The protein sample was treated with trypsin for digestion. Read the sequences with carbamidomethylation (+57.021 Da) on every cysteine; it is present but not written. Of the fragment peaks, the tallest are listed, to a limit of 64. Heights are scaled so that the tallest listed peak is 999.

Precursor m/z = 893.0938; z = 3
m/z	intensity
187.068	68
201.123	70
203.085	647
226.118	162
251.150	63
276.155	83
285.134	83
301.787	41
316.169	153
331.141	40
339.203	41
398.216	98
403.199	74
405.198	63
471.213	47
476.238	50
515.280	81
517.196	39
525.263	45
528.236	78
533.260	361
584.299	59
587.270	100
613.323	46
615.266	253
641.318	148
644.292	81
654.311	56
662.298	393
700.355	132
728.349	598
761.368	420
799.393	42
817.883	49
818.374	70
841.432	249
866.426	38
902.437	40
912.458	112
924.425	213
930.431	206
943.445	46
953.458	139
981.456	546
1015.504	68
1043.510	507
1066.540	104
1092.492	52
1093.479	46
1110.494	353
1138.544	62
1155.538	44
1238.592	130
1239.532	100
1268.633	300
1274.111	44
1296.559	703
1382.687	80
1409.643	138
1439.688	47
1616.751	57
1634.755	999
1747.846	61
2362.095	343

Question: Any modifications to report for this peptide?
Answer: No.

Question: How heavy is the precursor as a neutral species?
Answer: Multiplying (m/z − 1.00728) by 3 gives a neutral mass of 2676.260 Da.

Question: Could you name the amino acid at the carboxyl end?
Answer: Lysine (K).

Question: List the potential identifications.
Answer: MAISGWFHIPQIGEEGYVEGAEEK
Reliability: secure
Runners-up: -

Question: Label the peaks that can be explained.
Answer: y2 (276.155) | y3 (405.198) | y4 (476.238) | y5 (533.260) | y6 (662.298) | y7 (761.368) | y8 (924.425) | y9 (981.456) | y10 (1110.494) | y11 (1239.532) | y12 (1296.559) | y13 (1409.643) | y15 (1634.755) | y15(2+) (817.883) | y16 (1747.846) | y21 (2362.095) | b2 (203.085) | b3 (316.169) | b4 (403.199) | b8 (930.431) | b9 (1043.510) | b11 (1268.633) | y6-H2O (644.292) | y10-H2O (1092.492) | y10-NH3 (1093.479) | y15-H2O (1616.751) | a8 (902.437) | int. IS (201.123) | int. PQ (226.118) | int. HI (251.150) | int. FH (285.134) | int. SGW (331.141) | int. IPQ (339.203) | int. FHI (398.216) | int. WFH (471.213) | int. PQIGE (525.263) | int. GWFH (528.236) | int. WFHI (584.299) | int. PQIGEE (654.311)